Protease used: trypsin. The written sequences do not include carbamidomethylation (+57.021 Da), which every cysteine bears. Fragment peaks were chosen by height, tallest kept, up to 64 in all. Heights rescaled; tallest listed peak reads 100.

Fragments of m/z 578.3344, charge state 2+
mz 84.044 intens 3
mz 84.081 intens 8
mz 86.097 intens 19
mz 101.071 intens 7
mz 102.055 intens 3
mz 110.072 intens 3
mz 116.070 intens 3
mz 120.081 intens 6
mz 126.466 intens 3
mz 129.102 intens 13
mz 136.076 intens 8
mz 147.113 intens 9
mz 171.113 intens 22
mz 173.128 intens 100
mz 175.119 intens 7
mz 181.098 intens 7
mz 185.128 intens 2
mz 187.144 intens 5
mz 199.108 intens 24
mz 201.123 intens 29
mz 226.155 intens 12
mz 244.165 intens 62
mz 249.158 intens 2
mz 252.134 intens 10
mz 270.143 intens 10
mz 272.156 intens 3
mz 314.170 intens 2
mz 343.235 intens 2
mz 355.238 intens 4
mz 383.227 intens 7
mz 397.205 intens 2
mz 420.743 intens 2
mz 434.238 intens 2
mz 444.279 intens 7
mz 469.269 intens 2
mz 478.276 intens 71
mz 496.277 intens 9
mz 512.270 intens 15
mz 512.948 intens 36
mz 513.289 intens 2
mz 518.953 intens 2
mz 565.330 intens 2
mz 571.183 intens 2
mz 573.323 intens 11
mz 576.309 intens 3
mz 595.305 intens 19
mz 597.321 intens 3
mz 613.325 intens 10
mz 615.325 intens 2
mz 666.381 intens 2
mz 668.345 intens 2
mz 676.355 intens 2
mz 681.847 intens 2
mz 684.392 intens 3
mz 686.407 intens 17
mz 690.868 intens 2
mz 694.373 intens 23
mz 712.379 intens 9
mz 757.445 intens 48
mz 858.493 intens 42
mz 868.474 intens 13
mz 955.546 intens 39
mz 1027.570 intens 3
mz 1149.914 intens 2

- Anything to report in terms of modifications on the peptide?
  No modifications to list.

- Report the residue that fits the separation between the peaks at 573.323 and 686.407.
  gap=113.084; residue=leucine or isoleucine (L/I); residue mass=113.084

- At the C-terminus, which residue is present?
  The residue is lysine (K).

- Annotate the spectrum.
  147.113 y1, 244.165 y2, 343.235 y3, 444.279 y4, 573.323 y5, 686.407 y6, 757.445 y7, 858.493 y8, 955.546 y9, 478.276 y9++, 201.123 b2, 129.102 y1-H2O, 226.155 y2-H2O, 420.743 y8-H2O++, 469.269 y9-H2O++, 565.330 b6-H2O, 694.373 b7-H2O, 173.128 a2, 171.113 internal PT-CO, 181.098 internal PT-H2O, 185.128 internal AL, 199.108 internal PT, 252.134 internal PTA-H2O, 270.143 internal PTA, 314.170 internal ALE, 383.227 internal PTAL, 512.270 internal PTALE, 84.044 imm. E-H2O, 84.081 imm. K-NH3, 86.097 imm. L/I, 102.055 imm. E

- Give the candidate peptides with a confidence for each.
  1. TVPTALETVPK (confidence 0.99)

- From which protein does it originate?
  Major facilitator superfamily (MFS) profile domain-containing protein (SMACR_01620, A0A8S9A3Q3), residues 10 to 20.

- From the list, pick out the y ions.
  y1, y2, y3, y4, y5, y6, y7, y8 and y9.